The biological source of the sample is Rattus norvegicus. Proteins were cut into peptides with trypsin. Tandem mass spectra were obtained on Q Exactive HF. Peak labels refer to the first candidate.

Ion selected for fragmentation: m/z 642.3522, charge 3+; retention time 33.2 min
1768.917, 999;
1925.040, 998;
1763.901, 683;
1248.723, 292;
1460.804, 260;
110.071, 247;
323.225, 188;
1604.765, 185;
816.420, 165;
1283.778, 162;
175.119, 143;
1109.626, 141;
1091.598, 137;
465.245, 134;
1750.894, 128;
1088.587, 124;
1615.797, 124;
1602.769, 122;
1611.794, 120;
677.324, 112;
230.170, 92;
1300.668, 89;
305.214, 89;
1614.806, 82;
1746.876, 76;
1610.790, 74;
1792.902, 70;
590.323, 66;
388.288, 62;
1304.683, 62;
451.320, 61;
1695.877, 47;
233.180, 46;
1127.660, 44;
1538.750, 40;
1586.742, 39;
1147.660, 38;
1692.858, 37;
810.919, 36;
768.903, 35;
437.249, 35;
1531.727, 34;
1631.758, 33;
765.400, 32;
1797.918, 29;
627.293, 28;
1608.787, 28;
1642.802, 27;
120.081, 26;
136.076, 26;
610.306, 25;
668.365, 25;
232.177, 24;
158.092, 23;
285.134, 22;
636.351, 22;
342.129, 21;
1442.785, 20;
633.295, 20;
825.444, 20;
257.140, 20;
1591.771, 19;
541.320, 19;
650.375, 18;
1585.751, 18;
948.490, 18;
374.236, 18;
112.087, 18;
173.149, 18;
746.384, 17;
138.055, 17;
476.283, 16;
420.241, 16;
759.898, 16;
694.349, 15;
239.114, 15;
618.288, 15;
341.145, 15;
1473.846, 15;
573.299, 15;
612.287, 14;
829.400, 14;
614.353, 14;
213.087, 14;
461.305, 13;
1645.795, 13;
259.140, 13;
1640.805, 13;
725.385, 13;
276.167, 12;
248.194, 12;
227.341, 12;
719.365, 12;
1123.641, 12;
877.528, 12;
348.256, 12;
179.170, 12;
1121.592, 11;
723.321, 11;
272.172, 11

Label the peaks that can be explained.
[(112.087, "imm R-NH3"), (158.092, "y1-NH3"), (175.119, "y1"), (259.140, "y2-NH3"), (276.167, "y2"), (305.214, "cleaved tag"), (341.145, "int(PEN)"), (437.249, "a1"), (465.245, "b1"), (476.283, "y4"), (573.299, "y5-NH3"), (590.323, "y5"), (636.351, "precursor-H2O 3+"), (668.365, "b6 2+"), (677.324, "b3"), (719.365, "y6"), (725.385, "b7 2+"), (759.898, "b8-H2O 2+"), (768.903, "b8 2+"), (816.420, "y7"), (825.444, "b9 2+"), (1109.626, "b4"), (1248.723, "y8"), (1442.785, "y10-H2O"), (1460.804, "y10"), (1925.040, "precursor")]

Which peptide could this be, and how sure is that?
[TMTpro]-C[Carbamidomethyl]PDK[TMTpro]PENSLTR
Posterior probability: 0.99

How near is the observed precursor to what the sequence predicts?
Calculation gives m/z 642.3517, hence an error of +0.7 ppm.